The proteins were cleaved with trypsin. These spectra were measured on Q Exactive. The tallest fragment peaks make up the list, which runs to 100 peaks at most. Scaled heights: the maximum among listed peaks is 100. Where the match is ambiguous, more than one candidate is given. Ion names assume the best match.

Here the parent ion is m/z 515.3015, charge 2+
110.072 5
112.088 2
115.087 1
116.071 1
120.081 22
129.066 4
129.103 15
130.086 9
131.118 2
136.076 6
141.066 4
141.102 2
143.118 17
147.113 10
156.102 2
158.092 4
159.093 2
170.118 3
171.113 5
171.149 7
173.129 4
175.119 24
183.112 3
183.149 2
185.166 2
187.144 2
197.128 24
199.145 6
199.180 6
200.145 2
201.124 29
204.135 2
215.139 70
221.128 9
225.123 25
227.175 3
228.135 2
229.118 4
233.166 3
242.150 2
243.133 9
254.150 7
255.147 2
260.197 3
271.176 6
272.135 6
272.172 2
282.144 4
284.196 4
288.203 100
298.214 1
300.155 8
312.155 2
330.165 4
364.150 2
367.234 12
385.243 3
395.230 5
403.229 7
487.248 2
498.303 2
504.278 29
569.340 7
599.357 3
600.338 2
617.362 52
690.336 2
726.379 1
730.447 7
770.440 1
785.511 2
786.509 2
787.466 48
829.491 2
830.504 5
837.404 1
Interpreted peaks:
175.12,y1 +R
288.20,y2 +L
403.23,y3 +D
504.28,y4 +T
617.36,y5 +L
730.45,y6 +L
787.47,y7 +G
243.13,b2 +EI
300.16,b3 +G
158.09,y1-NH3
271.18,y2-NH3
487.25,y4-NH3
599.36,y5-H2O
600.34,y5-NH3
770.44,y7-NH3
225.12,b2-H2O
282.14,b3-H2O
395.23,b4-H2O
215.14,a2
143.12,int IG-CO
171.11,int IG
199.18,int LL-CO
201.12,int DL-CO
227.18,int LL
229.12,int DL
284.20,int IGL
312.16,int LTD-H2O
330.17,int LTD
385.24,int GLLT
112.09,imm. R-NH3
Putative peptide: EIGLLTDLR (prob. 0.99)
Chemical formula: C45H80N12O15 | Theoretical neutral mass: 1028.5866 Da | Precursor mass error: +1.8 ppm | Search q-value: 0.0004 | Observed mass: 1028.588 Da | Residues whose order the peaks leave open: E1-I2